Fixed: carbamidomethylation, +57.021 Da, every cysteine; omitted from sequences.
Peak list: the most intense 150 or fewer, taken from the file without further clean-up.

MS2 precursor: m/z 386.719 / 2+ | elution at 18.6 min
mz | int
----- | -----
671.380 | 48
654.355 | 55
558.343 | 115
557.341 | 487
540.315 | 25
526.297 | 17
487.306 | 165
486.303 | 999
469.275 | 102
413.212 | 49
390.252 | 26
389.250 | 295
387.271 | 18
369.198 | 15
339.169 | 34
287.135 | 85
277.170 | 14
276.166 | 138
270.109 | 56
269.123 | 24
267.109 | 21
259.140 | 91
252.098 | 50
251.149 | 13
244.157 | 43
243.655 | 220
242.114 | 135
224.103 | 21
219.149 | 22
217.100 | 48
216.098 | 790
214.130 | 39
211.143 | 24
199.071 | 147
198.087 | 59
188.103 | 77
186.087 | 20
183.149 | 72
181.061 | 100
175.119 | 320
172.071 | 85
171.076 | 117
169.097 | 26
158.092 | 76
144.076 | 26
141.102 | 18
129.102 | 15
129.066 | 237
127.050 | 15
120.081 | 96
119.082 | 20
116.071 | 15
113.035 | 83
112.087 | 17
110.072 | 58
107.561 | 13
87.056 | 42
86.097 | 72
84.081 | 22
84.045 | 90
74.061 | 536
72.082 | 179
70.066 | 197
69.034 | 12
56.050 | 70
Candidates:
  TNAPLTR, probability 99%
Formula: C32H57N11O11; Calculated monoisotopic mass: 771.4239 Da; Share of listed intensity explained: 77%; Bond coverage: 6 of 6; From protein: Uncharacterized protein (DPMN_026951, A0A9D4LUD5)
Fragment assignments: 70.066 [immonium P] | 74.061 [a1] | 86.097 [immonium L/I] | 87.056 [immonium N] | 112.087 [immonium R-NH3] | 141.102 [internal AP-CO] | 158.092 [y1-NH3] | 169.097 [internal AP] | 175.119 [y1] | 183.149 [internal PL-CO] | 186.087 [internal NA] | 188.103 [a2] | 198.087 [b2-H2O] | 199.071 [b2-NH3] | 211.143 [internal PL] | 216.098 [b2] | 217.100 [b2 M+1] | 243.655 [y4(2+)] | 244.157 [y4(2+) M+1] | 259.140 [a3] | 269.123 [b3-H2O] | 270.109 [b3-NH3] | 276.166 [y2] | 277.170 [y2 M+1] | 287.135 [b3] | 389.250 [y3] | 390.252 [y3 M+1] | 469.275 [y4-NH3] | 486.303 [y4] | 487.306 [y4 M+1] | 540.315 [y5-NH3] | 557.341 [y5] | 558.343 [y5 M+1] | 654.355 [y6-NH3] | 671.380 [y6]

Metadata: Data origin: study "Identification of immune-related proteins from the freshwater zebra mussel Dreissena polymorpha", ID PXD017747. Organism(s): Dreissena polymorpha. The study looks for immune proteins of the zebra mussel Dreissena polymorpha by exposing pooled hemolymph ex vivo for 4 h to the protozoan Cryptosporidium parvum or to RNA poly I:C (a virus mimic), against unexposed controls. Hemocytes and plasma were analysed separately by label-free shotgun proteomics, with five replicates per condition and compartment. The proteins were cleaved with trypsin. The mass spectrometer was Q Exactive HF.